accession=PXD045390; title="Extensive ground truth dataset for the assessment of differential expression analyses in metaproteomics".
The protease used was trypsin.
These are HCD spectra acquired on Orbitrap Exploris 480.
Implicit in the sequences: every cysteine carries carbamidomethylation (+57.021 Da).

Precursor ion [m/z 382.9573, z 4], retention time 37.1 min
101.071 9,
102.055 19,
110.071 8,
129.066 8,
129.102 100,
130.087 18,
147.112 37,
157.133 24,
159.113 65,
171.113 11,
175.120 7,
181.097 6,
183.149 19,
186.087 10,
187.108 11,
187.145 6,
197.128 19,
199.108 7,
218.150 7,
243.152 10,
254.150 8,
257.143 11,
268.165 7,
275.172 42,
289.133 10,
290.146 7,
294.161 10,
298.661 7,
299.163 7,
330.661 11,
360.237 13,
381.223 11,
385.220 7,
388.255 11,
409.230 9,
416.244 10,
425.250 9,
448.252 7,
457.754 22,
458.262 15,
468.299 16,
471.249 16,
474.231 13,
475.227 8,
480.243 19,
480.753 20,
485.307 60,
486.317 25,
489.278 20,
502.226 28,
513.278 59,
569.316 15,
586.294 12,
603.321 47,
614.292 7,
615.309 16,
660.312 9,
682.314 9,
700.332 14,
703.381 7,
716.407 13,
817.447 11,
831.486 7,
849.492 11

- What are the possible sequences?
  LDRTEPTLNEGRK 0.99

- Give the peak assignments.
  imm(E) at 102.055; y1-H2O at 129.102; y1-NH3 at 130.087; y1 at 147.112; y3 at 360.237; b3 at 385.220; y7++ at 409.230; y8++ at 457.754; y4 at 489.278; DRTE internal at 502.226; y9-H2O++ at 513.278; y5-NH3 at 586.294; y5 at 603.321; b5 at 615.309; y6 at 716.407; y7 at 817.447
Another precursor seems to contribute: VREQM(ox)PIGAK/3 at m/z 382.21, with y2 at 218.150; y3 at 275.172; y4 at 388.255; y5 at 485.307; b5 at 660.312